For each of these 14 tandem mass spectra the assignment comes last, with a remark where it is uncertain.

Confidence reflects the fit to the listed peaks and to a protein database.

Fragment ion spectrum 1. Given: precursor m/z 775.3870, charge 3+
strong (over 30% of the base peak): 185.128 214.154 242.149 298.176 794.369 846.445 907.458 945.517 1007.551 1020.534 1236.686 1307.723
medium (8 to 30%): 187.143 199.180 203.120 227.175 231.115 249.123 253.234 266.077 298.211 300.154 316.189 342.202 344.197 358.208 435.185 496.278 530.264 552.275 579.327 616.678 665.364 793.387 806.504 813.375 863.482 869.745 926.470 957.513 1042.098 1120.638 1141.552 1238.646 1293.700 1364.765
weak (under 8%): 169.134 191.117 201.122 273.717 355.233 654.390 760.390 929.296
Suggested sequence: RFFPMDLLYNTLDAMSYVK 90%
Intensity explained: 16%
Order taken from the database: R1-D6, N10-T11, D13-M15, S16-K19
Assignments: 1020.534 b8; 907.458 b7; 794.369 b6; 926.470 y8; 813.375 y7; 496.278 y4; 1141.552 y10

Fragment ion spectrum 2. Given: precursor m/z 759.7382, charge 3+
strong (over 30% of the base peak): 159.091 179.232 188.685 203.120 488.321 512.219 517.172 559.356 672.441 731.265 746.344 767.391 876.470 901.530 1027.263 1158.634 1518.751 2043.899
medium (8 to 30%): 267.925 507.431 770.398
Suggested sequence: [-17.0265]-QQPGLVDEGVLEEDIIATVLR 60%; none of these 40%
Assignments: 559.356 y5; 1158.634 y10; 488.321 y4; 672.441 y6

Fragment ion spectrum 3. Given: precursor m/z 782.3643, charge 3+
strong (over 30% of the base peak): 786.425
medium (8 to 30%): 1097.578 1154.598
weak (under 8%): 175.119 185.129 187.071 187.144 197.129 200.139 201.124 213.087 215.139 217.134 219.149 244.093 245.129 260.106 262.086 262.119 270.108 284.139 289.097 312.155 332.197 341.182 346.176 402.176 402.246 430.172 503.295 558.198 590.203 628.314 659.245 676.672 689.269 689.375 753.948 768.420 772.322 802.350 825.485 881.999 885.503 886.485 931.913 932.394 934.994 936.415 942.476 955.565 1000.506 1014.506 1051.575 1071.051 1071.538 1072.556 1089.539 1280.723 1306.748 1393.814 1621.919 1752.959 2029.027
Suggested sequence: DAGWC[+57.0215]VLTC[+57.0215]QGPDVPWTNLR 99%
Intensity explained: 68%
Order taken from the database: D1-A2, T8-Q10, P12-D13, N18-L19
Assignments: 786.425 y6; 1097.578 y9; 1154.598 y10; 689.375 y5; 175.119 y1; 503.295 y4; 213.087 internal-PD; 270.108 internal-GPD; 187.144 internal-LT-CO; 885.503 y7; 802.350 b7; 402.176 a4; 689.269 b6; 430.172 b4; 215.139 internal-LT; 244.093 b3; 289.097 internal-C[+57.0215]Q; 590.203 b5; 187.071 b2; 262.086 internal-TC[+57.0215]; 312.155 internal-PDV; 260.106 internal-C[+57.0215]V; 197.129 internal-VP; 284.139 internal-PW; 402.246 y3; 768.420 y6-H2O

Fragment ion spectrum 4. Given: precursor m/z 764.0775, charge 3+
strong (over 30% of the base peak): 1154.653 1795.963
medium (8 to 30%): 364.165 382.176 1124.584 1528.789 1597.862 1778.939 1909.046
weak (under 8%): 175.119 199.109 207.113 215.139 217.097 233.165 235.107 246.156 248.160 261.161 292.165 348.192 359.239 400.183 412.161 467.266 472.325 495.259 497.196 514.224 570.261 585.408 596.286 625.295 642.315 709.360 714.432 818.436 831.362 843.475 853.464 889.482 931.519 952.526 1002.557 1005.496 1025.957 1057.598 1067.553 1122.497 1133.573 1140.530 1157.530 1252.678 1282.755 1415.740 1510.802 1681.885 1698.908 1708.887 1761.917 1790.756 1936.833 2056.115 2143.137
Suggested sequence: FSFLPTSNNKPSQQELLLAR 99%
Intensity explained: 72%
Order taken from the database: S7-N9, S12-E15
Assignments: 1795.963 y16; 1154.653 y10; 364.165 b3-H2O; 1778.939 y16-NH3; 382.176 b3; 1909.046 y17; 1597.862 y14; 1698.908 y15; 642.315 internal-PTSNNK; 235.107 b2; 467.266 a4; 233.165 internal-FL-CO; 2056.115 y18; 207.113 a2; 175.119 y1; 889.482 y16-H2O++; 217.097 b2-H2O; 2143.137 y19; 1282.755 y11; 585.408 y5; 359.239 y3; 472.325 y4; 246.156 y2; 514.224 internal-PTSNN; 348.192 internal-SFL; 1681.885 y15-NH3; 495.259 b4; 261.161 internal-FL; 1057.598 y9; 199.109 internal-PT; 400.183 internal-PTSN

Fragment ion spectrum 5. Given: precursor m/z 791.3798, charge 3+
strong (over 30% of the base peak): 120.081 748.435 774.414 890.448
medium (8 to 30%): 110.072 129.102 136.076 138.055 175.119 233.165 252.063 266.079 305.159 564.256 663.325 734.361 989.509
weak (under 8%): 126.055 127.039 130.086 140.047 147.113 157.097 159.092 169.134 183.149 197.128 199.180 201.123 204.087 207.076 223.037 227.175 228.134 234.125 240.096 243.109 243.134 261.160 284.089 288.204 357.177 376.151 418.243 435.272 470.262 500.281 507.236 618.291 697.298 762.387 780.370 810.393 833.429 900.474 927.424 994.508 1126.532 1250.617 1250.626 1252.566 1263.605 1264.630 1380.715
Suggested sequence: FIEC[+57.0215]FIAEQNMVGVAVGC[+57.0215]ATR 99%
Intensity explained: 30%
Order taken from the database: F1-I2, E3-F5, A7-N10, M11-V12, C18-T20
Assignments: 890.448 y9; 120.081 Imm-F; 564.256 y5; 734.361 y7; 175.119 y1; 663.325 y6; 233.165 a2; 833.429 y8; 228.134 internal-GVA; 810.393 b6; 261.160 b2; 697.298 b5; 507.236 y4; 1252.566 b10

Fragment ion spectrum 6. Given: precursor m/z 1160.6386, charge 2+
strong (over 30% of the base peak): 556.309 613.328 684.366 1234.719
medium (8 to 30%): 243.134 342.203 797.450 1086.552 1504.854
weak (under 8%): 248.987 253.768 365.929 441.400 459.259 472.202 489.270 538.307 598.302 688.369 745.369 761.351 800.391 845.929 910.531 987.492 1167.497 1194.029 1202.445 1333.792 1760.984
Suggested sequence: LEVFAQQGNVPNIIIAGPPGTGK 99%
Intensity explained: 88%
Order taken from the database: L1-E2, G8-N9, P11-I13, P19-K23
Assignments: 1234.719 y13; 613.328 y7; 556.309 y6; 684.366 y8; 797.450 y9; 1504.854 y16; 1086.552 b10; 243.134 b2; 342.203 b3; 910.531 y10; 1333.792 y14; 459.259 y5; 688.369 b6; 1760.984 y18; 987.492 b9; 489.270 b4; 538.307 y6-H2O

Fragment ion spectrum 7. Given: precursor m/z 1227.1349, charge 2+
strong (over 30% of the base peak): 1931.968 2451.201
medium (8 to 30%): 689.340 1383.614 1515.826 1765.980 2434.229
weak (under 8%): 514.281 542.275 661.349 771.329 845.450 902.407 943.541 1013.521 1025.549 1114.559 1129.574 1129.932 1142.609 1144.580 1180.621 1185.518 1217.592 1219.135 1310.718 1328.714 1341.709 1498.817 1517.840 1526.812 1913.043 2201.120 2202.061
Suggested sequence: AVLTIWENGQGGLTPVVETESPR 60%; none of these 40%
Assignments: 1013.521 y9; 1114.559 y10; 1341.709 y13

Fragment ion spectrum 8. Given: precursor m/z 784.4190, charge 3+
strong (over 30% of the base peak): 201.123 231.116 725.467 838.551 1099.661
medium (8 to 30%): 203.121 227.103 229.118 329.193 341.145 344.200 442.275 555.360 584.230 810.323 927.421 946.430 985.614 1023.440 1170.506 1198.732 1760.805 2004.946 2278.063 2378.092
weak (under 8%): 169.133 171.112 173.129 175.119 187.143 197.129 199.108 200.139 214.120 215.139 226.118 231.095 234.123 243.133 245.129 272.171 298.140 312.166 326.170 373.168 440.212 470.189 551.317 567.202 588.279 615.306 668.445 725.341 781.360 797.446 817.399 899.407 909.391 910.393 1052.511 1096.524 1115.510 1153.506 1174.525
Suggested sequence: VMIPQDENPEVNFIGLLIGPR 99%
Intensity explained: 69%
Order taken from the database: V1-M2, P4-N8, P9-E10
Assignments: 725.467 y7; 838.551 y8; 201.123 internal-EV-CO; 231.116 b2; 1099.661 y10; 584.230 internal-PQDEN; 329.193 y3; 203.121 a2; 442.275 y4; 229.118 internal-EV; 985.614 y9; 927.421 b8; 555.360 y5; 1198.732 y11; 227.103 internal-PE; 341.145 internal-PQD; 344.200 b3; 175.119 y1; 1153.506 b10; 470.189 internal-PQDE; 668.445 y6; 226.118 internal-PQ; 272.171 y2; 199.108 internal-PE-CO; 910.393 b8-NH3; 214.120 internal-VN; 312.166 y3-NH3; 326.170 internal-PEV; 171.112 internal-IG; 440.212 internal-NPEV

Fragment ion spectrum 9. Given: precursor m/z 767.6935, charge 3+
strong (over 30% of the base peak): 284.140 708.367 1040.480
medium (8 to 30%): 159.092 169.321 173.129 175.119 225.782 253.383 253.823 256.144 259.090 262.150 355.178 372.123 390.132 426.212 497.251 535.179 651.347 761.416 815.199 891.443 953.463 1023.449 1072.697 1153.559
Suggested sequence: EEMYVPWAAALSNMGFLESR 90%
Intensity explained: 81%
Order taken from the database: Y4-A10, N13-M14, F16-E18
Assignments: 1040.480 y9; 708.367 y6; 284.140 internal-PW; 426.212 internal-PWAA; 497.251 internal-PWAAA; 1153.559 y10; 953.463 y8; 372.123 b3-H2O; 1023.449 y9-NH3; 355.178 internal-PWA; 262.150 y2; 259.090 b2; 390.132 b3; 651.347 y5; 256.144 internal-PW-CO; 159.092 Imm-W; 535.179 b4-H2O; 175.119 y1

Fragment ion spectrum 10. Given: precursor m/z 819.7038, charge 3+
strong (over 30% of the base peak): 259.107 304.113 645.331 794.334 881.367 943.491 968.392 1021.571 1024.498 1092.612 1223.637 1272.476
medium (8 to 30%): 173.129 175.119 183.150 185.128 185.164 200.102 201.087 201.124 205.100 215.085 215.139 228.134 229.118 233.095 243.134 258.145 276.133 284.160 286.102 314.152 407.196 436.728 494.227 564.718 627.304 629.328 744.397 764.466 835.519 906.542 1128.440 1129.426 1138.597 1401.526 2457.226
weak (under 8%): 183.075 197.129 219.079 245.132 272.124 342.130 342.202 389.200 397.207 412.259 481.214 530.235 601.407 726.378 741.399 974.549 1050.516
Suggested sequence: MTVLEAVQALEGSC[+57.0215]SSGNESMEK 99%
Intensity explained: 58%
Order taken from the database: M1-T2, V3-A6, Q8-A9, G12-S13, G17-E19, M21-K23
Assignments: 1272.476 y12; 968.392 y9; 943.491 b9; 881.367 y8; 794.334 y7; 645.331 b6; 1401.526 y13; 243.134 internal-LE; 494.227 y4; 314.152 b3-H2O; 407.196 y3; 215.139 internal-LE-CO; 201.124 internal-TV; 1128.440 y10; 201.087 internal-EA; 215.085 b2-H2O; 744.397 b7; 200.102 internal-QA; 205.100 a2; 173.129 internal-TV-CO; 185.128 internal-AL; 258.145 y2-H2O; 228.134 internal-VQ; 233.095 b2; 564.718 y10++; 726.378 b7-H2O; 183.075 internal-EA-H2O; 219.079 internal-SM; 342.202 internal-VLE

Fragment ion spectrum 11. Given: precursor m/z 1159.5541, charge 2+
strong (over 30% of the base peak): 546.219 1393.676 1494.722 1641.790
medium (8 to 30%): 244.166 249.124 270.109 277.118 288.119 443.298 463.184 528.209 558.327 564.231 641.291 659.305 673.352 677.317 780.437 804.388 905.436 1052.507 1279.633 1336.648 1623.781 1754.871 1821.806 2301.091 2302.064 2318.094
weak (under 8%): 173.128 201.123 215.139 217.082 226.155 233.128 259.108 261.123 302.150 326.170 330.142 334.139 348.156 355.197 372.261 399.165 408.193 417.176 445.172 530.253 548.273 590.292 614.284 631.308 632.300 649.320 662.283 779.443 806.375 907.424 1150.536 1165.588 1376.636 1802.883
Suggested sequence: EFADTIFTGGNIFTMDDAKPK 99%
Intensity explained: 80%
Order taken from the database: E1-F2, P20-K21
Assignments: 1641.790 y15; 1494.722 y14; 1393.676 y13; 546.219 b5-H2O; 2318.094 precursor; 244.166 y2; 1052.507 y9; 443.298 y4; 659.305 b6-H2O; 564.231 b5; 905.436 y8; 1754.871 y16; 1336.648 y12; 677.317 b6; 249.124 a2; 558.327 y5; 673.352 y6; 463.184 b4; 804.388 y7; 277.118 b2; 1623.781 y15-H2O; 288.119 internal-ADT; 1279.633 y11; 270.109 internal-ADT-H2O; 334.139 internal-FAD; 217.082 internal-DT; 330.142 b3-H2O; 649.320 a6; 445.172 b4-H2O; 1165.588 y10; 372.261 y3; 907.424 b8-H2O; 806.375 b7-H2O; 226.155 y2-H2O; 348.156 b3; 631.308 y11-H2O++; 1150.536 precursor-H2O++; 215.139 internal-TI; 1376.636 y13-NH3; 259.108 b2-H2O

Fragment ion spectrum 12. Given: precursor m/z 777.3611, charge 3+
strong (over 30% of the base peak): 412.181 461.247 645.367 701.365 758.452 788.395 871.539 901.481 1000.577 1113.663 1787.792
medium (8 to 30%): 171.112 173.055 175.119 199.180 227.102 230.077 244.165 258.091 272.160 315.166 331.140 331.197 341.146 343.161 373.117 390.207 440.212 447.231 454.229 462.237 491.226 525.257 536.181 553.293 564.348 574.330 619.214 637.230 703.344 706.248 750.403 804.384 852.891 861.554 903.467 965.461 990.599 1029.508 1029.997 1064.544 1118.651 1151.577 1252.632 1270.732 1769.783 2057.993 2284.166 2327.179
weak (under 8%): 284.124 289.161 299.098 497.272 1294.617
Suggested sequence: DGGISIPC[+57.0215]DYTSYLSPLC[+57.0215]SPK 99%
Intensity explained: 42%
Order taken from the database: D1-G2, S5-I6, P7-Y10, P16-L17, P20-K21
Assignments: 788.395 y7; 701.365 y6; 412.181 b5-H2O; 1787.792 y15; 901.481 y8; 373.117 internal-PC[+57.0215]D; 230.077 b3; 1151.577 y10; 1064.544 y9; 315.166 a4; 1769.783 y15-H2O; 1252.632 y11; 536.181 internal-PC[+57.0215]DY; 331.197 y3; 637.230 internal-PC[+57.0215]DYT; 491.226 y4; 343.161 b4; 244.165 y2; 173.055 b2

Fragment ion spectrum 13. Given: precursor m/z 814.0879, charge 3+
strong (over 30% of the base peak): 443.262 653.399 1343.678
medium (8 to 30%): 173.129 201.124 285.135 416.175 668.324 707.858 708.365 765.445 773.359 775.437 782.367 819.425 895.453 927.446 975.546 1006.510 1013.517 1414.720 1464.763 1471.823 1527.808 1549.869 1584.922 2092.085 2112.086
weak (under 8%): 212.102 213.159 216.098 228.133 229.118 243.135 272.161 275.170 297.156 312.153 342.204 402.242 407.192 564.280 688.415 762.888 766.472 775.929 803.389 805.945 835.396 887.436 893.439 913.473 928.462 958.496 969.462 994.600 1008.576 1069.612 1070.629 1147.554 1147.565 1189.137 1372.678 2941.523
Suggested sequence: QSLENLDIIAPVFNLHQMETK 90%
Intensity explained: 33%
Order taken from the database: Q1-S2, E4-I8, P11-V12, F13-L15, H16-T20
Assignments: 1343.678 y11; 708.365 y12++ isotope; 895.453 b8-H2O; 782.367 b7-H2O; 773.359 y6; 2112.086 y18; 707.858 y12++; 1527.808 y13; 668.324 b6-NH3; 1414.720 y12; 342.204 internal-LDI; 216.098 b2; 958.496 b17-NH3++; 312.153 b3-NH3; 1147.554 y9; 1147.565 b20++; 913.473 b8

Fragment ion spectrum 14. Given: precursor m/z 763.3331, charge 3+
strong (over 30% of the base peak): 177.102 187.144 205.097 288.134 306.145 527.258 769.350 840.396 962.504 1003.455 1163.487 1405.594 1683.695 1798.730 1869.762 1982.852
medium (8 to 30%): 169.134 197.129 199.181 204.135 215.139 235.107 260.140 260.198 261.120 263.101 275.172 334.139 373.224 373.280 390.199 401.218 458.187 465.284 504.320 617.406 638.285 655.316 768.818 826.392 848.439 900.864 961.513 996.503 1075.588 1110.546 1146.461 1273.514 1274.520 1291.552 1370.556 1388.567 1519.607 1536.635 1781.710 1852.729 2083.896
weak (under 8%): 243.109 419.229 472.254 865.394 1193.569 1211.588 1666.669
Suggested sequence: GFTLADFMNQC[+57.0215]YANQHDAGK 99%
Intensity explained: 76%
Order taken from the database: G1-F2, A13-N14, G19-K20
Assignments: 1869.762 y16; 177.102 a2; 288.134 b3-H2O; 306.145 b3; 1163.487 y10; 1405.594 y12; 187.144 internal-TL-CO; 840.396 y8; 1003.455 y9; 205.097 b2; 1683.695 y14; 1798.730 y15; 527.258 y5; 1982.852 y17; 768.818 y13++; 275.172 y3; 1852.729 y16-NH3; 390.199 y4; 1388.567 y12-NH3; 334.139 internal-ADF; 215.139 internal-TL; 204.135 y2; 1291.552 y11; 1274.520 y11-NH3; 401.218 b4-H2O; 2083.896 y18; 638.285 y6-NH3; 1781.710 y15-NH3; 235.107 internal-YA; 655.316 y6; 263.101 internal-DF; 1146.461 y10-NH3; 197.129 internal-TL-H2O; 1536.635 y13; 419.229 b4; 1666.669 y14-NH3; 243.109 internal-NQ; 472.254 b5-H2O; 865.394 b8-H2O

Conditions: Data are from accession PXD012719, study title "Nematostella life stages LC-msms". The sample material stems from Nematostella vectensis. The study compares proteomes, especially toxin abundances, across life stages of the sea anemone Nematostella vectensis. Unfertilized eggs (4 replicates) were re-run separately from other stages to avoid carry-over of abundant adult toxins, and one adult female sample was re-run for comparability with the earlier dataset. Cleaved with trypsin. Instrument for these spectra: Q Exactive. These are deconvoluted peaks, so an ion of higher charge, the precursor included, can appear at its 1+ m/z.